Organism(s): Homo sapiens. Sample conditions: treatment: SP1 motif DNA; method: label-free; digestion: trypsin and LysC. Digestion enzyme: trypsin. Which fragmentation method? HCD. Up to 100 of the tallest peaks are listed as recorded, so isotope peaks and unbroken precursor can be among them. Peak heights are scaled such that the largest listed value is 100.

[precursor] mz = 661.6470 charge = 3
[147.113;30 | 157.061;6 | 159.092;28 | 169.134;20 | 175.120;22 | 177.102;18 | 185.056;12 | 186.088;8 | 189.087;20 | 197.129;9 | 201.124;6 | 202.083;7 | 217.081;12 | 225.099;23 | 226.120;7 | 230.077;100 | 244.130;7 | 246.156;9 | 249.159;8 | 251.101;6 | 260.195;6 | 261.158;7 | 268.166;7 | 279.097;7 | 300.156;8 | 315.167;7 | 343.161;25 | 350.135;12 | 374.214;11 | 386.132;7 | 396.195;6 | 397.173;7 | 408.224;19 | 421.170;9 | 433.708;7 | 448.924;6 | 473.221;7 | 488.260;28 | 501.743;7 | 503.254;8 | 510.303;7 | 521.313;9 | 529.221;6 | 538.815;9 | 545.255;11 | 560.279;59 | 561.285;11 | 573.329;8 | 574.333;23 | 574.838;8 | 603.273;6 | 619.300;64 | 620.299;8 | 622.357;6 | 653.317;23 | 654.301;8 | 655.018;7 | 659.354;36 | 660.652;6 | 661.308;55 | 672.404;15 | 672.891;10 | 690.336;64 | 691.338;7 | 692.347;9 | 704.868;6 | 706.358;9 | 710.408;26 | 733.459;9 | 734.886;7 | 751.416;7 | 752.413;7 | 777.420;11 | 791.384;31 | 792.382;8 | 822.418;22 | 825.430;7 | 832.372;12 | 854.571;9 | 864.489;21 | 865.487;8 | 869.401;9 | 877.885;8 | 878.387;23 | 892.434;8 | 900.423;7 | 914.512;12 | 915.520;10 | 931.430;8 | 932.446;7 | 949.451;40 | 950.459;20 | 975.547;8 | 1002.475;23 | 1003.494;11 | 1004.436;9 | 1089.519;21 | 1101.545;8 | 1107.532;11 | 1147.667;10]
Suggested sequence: NN[+0.9840]IADYALSAGTTAMNAQR
Chance of being right: 60%
Alternative assignments: N[+0.9840]NIADYALSAGTTAMNAQR 35%
Source protein: Midasin (MDN1, Q9NU22)
Location: 1720-1738
Protein's organism: Homo sapiens
Measured neutral mass: 1981.919 Da
Assigned peaks for the leading candidate:
175.12: y1
374.21: y3
488.26: y4
619.30: y5
690.34: y6
791.38: y7
396.20: y7++
892.43: y8
949.45: y9
1107.53: y11
230.08: b2
343.16: b3
529.22: b5
931.43: y9-H2O
1002.48: y10-H2O
501.74: y10-H2O++
1089.52: y11-H2O
545.26: y11-H2O++
397.17: b4-NH3
202.08: a2
315.17: a3
300.16: internal-N[+0.9840]IA
350.14: internal-ADY
421.17: internal-ADYA
620.30: y5 M+1
691.34: y6 M+1
792.38: y7 M+1
950.46: y9 M+1